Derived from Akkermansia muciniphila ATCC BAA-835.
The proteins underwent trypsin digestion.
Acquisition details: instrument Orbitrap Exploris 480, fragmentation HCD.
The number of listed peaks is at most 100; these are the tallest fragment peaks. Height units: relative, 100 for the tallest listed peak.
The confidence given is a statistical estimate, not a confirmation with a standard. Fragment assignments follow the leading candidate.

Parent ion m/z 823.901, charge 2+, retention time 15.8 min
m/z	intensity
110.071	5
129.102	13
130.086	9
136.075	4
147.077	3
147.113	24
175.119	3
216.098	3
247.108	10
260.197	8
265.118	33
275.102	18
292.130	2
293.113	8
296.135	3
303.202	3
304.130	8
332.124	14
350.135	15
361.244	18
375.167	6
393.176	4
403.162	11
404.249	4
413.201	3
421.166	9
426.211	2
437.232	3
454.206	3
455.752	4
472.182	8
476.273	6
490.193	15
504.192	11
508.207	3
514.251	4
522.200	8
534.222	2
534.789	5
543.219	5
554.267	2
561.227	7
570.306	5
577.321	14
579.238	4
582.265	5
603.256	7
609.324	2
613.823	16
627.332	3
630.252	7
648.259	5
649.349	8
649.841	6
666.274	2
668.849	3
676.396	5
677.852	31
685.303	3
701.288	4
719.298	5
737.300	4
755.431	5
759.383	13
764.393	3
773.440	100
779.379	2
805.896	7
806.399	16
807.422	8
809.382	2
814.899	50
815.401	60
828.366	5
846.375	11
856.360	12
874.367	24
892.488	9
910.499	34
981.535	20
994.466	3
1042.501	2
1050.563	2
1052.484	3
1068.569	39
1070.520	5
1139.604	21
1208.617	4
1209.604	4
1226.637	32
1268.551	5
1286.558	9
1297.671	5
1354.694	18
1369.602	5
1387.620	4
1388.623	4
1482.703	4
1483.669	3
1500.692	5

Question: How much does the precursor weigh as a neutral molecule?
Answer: 1645.787 Da = 2 × (m/z − 1.00728).

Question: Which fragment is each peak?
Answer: y(1) +K 147.113; y(2) +L 260.197; y(3) +T 361.244; y(4) +D 476.273; y(5) +T 577.321; y(7) +PV 773.440; y(8) +H 910.499; y(8)++ 455.752; y(9) +A 981.535; y(10) +S 1068.569; y(10)++ 534.789; y(11) +A 1139.604; y(11)++ 570.306; y(12) +S 1226.637; y(12)++ 613.823; y(13) +A 1297.671; y(14) +G 1354.694; y(14)++ 677.852; y(15)++ +Y 759.383; b(2) +EY 293.113; b(3) +G 350.135; b(5) +AS 508.207; b(6) +A 579.238; b(7) +S 666.274; b(9) +AH 874.367; b(13) 1286.558; b(14) +T 1387.620; b(15) +L 1500.692; y(1)-H2O 129.102; y(1)-NH3 130.086; y(7)-H2O 755.431; y(8)-H2O 892.488; y(10)-H2O 1050.563; y(12)-H2O 1208.617; y(12)-NH3 1209.604; y(14)-H2O++ 668.849; b(2)-H2O 275.102; b(3)-H2O 332.124; b(4)-H2O 403.162; b(5)-H2O 490.193; b(6)-H2O 561.227; b(7)-H2O 648.259; b(8)-H2O 719.298; b(9)-H2O 856.360; b(11)-H2O 1052.484; b(13)-H2O 1268.551; b(14)-H2O 1369.602; b(14)-H2O++ 685.303; a(2) 265.118; a(9) 846.375; prec-H2O++ 814.899; GAS internal 216.098; YGA internal 292.130; SAH internal 296.135; PVTD internal 413.201; PVTDT internal 514.251; PVTDTL internal 627.332; H immonium 110.071; Y immonium 136.075; prec-H2O++ isotope 815.401; b(14) isotope 1388.623

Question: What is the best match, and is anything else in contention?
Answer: EYGASASAHPVTDTLK
Reliability: 90%

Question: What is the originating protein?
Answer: 2-C-methyl-D-erythritol 4-phosphate cytidylyltransferase (Amuc_0068, B2ULC4), residues 122 to 137.

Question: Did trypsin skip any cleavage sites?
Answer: The peptide contains none.

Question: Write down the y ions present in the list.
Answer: y1, y2, y3, y4, y5, y7, y8, y9, y10, y11, y12, y13, y14 and y15.

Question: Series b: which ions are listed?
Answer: b2, b3, b5, b6, b7, b9, b13, b14 and b15.